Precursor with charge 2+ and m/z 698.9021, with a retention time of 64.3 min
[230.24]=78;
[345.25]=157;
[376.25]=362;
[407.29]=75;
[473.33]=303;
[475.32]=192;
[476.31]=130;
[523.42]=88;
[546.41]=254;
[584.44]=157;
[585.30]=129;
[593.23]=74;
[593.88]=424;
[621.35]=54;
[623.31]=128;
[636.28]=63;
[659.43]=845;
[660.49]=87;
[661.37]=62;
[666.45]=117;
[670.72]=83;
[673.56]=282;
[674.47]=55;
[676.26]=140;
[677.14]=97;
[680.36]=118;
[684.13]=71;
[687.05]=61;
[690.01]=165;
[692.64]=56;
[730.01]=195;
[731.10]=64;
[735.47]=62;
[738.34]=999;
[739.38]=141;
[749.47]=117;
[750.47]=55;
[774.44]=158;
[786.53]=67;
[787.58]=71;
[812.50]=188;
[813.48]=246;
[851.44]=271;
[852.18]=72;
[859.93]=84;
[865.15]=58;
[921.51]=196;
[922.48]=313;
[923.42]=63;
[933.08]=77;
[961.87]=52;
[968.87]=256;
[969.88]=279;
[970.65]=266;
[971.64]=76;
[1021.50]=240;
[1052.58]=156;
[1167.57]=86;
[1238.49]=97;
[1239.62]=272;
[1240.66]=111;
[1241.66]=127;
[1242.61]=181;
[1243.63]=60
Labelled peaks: y1 +K(+229.16) 376.25; y2 +V 475.32; y3 +A 546.41; y4 +I 659.43; y5 +D 774.44; y6 +F 921.51; y7 +M 1052.58; b1 +(+229.16)-D 345.25; b3 +MF 623.31; b4 +D 738.34; b5 +I 851.44; b6 +A 922.48; b7 +V 1021.50; precursor-H2O++ 690.01; y4 isotope 660.49; b4 isotope 739.38; b6 isotope 923.42
Proposed peptides:
#1 (+229.16)-DMFDIAVK(+229.16) (99%)
PTMs: a TMT 6/10/11-plex tag on the N-terminus and a TMT 6/10/11-plex tag on K8; Calculated monoisotopic mass: 1395.7838 Da; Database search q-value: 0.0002; Residues the ladder does not order: none

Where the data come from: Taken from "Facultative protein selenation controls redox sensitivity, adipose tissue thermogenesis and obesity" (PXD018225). This sample is of Mus musculus origin. Tissue homogenized with TCEP and iodoacetamide or NEM alkylation, LysC/trypsin digestion, C18 SPE; nanoLC C18 180 min gradient, data-dependent MS/MS on Orbitrap (Fusion/Velos), some experiments with TMT SPS-MS3 quantitation. Protease used: trypsin. How were the spectra acquired? On LTQ Orbitrap Velos, using CID. The fragment scans are low resolution (about ±0.5 m/z).